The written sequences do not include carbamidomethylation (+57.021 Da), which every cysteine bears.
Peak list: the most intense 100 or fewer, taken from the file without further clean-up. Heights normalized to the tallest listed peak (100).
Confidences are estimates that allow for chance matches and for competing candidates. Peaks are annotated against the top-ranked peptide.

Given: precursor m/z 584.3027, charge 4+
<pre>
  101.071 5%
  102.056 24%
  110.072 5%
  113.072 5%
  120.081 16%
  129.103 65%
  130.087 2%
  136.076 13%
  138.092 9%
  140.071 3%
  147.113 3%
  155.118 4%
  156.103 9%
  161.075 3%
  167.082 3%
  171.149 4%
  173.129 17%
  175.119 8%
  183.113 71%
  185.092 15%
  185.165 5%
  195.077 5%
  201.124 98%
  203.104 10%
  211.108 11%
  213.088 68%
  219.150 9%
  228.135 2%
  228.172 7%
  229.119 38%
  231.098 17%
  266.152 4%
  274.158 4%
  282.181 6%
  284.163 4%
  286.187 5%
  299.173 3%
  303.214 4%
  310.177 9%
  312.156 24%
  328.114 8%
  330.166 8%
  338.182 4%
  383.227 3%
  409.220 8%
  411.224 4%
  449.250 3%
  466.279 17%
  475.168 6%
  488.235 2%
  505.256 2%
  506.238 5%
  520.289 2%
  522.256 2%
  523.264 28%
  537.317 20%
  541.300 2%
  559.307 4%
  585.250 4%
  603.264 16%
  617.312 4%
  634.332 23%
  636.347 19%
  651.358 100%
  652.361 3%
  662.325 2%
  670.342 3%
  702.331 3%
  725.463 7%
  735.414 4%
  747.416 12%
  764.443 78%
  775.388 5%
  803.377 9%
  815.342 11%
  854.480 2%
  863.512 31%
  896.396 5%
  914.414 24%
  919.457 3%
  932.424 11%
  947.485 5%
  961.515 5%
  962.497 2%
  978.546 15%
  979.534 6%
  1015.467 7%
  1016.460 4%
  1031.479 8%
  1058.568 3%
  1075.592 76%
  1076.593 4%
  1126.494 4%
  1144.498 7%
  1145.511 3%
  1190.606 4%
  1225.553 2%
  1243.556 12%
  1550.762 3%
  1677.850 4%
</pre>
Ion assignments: [(651.358, "y5"), (201.124, "a2"), (764.443, "y6"), (1075.592, "y9"), (213.088, "internal DP"), (129.103, "y1-H2O"), (229.119, "b2"), (863.512, "y7"), (312.156, "internal PDV"), (102.056, "a1"), (634.332, "y5-NH3"), (537.317, "y4"), (466.279, "y3"), (231.098, "internal ET"), (185.092, "internal DP-CO"), (978.546, "y8"), (136.076, "imm. Y"), (747.416, "y6-NH3"), (211.108, "b2-H2O"), (203.104, "internal ET-CO"), (310.177, "b3-H2O"), (328.114, "internal DPD"), (330.166, "internal VET"), (228.172, "internal VK"), (475.168, "internal TEED"), (961.515, "y8-NH3"), (775.388, "y13²⁺"), (286.187, "y2-NH3"), (303.214, "y2"), (1677.850, "y14"), (1076.593, "y9 M+1"), (1058.568, "y9-NH3"), (449.250, "y3-NH3"), (652.361, "y5 M+1"), (147.113, "y1"), (299.173, "internal LNA"), (505.256, "internal NAYR"), (130.087, "y1-NH3"), (520.289, "y4-NH3"), (488.235, "internal KTEE"), (228.135, "internal LN")]
Ranked matches: {"EVVETVKTEEDPDVLNAYRK": "secure, 99%"}
Modifications: none
Monoisotopic mass: 2333.1751 Da
Error: +2.8 ppm
Cleavages seen: 12 of 19
Measured neutral mass: 2333.182 Da
Order taken from the database: E1-V2, V3-V6, T8-D11

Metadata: Conditions of this sample: material: cell pellet. Digestion was done with trypsin. Instrument used: Q Exactive.